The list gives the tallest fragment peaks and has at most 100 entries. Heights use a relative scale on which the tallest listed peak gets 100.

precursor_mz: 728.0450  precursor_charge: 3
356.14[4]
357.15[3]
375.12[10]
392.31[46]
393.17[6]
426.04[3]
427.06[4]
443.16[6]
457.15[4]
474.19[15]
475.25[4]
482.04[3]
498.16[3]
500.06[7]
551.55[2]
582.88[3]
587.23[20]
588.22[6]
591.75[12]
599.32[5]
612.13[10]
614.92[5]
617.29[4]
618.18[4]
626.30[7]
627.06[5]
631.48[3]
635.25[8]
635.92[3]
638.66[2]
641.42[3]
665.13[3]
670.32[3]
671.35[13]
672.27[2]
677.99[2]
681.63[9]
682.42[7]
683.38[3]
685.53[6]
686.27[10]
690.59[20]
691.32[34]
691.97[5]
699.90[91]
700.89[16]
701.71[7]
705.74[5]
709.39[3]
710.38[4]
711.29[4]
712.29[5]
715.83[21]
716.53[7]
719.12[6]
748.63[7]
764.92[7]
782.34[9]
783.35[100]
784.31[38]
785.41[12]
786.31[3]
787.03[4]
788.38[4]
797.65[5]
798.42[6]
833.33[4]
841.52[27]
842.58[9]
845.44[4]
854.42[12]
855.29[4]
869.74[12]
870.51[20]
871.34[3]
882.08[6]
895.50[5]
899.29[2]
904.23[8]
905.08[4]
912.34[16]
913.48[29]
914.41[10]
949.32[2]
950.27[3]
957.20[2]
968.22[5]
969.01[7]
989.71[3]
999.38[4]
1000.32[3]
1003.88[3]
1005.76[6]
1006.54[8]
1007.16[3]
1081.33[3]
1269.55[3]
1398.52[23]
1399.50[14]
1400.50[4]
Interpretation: AVNASGPGKPSDTSEPVLVEAR via the M+1 peak
Certainty: 0.90
Alternative assignments: ERVLSLSQALATEASQWHR, 0.05
Different peptides fit this precursor.
Molecular formula: C92H153N27O34
Calculated monoisotopic mass: 2180.1073 Da
Precursor neutral mass: 2181.113 Da (M+1 peak)
Order taken from the database: A1-A4, P7-K9, P10-D12, E20-A21
Ions assigned (best match): b4 at 356.14, y3 at 375.12, y7++ at 392.31, b5-NH3 at 426.04, b5 at 443.16, y4 at 474.19, y4 13C at 475.25, y5 at 587.23, y5 13C at 588.22, b13++ at 591.75, b14++ at 635.25, y6 at 686.27, b15++ at 699.90, b9 at 782.34, y7 at 783.35, y7 13C at 784.31, y16++ at 841.52, b18++ at 854.42, y17++ at 869.74, b19++ or y18-H2O++ at 904.23, y8 at 912.34, y18++ at 913.48, y9 at 999.38, y9 13C at 1000.32, b21++ at 1003.88, b12 at 1081.33, b14 at 1269.55, b15 at 1398.52

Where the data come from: Digestion was done with trypsin. Note that fragmentation was by CID. Fragment masses are of low resolution, good to about 0.5 m/z.